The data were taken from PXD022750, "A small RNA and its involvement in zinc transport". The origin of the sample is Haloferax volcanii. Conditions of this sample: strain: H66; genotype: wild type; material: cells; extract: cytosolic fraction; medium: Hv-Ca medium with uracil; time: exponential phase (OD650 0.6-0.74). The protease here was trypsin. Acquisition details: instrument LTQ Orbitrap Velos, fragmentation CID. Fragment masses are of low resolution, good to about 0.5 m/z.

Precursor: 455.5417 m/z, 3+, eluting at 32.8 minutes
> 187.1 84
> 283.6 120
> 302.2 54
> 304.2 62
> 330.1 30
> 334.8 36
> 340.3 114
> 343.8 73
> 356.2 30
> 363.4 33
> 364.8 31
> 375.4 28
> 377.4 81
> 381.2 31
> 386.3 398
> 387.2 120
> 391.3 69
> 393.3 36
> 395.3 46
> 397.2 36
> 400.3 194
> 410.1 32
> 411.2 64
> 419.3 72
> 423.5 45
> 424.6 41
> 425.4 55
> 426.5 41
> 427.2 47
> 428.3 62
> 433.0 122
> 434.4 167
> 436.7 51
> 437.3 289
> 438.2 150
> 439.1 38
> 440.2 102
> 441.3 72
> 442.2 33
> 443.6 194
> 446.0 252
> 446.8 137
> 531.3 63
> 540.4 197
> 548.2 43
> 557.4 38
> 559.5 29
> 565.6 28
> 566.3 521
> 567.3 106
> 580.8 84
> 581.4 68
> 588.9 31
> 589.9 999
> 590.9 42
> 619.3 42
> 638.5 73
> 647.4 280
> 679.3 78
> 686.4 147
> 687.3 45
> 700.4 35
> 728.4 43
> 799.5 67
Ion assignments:
304.2	y_2
566.3	y_4
283.6	y_4^2
679.3	y_5
340.3	y_5^2
540.4	y_8^2
589.9	y_9^2
647.4	y_10^2
187.1	b_2
557.4	b_5
686.4	b_6
799.5	b_7
400.3	b_7^2
580.8	y_9-H2O^2
567.3	y_4+i
687.3	b_6+i
Proposed sequence: ADVRDELDM[Oxidation]ER
Reliability: 99%
Other candidates: n/a
Elemental formula: C53H89N17O23S; Calculated monoisotopic mass: 1363.6038 Da; Precursor mass error: -0.4 ppm; Share of listed intensity explained: 46%; Backbone bonds with an ion: 7 of 10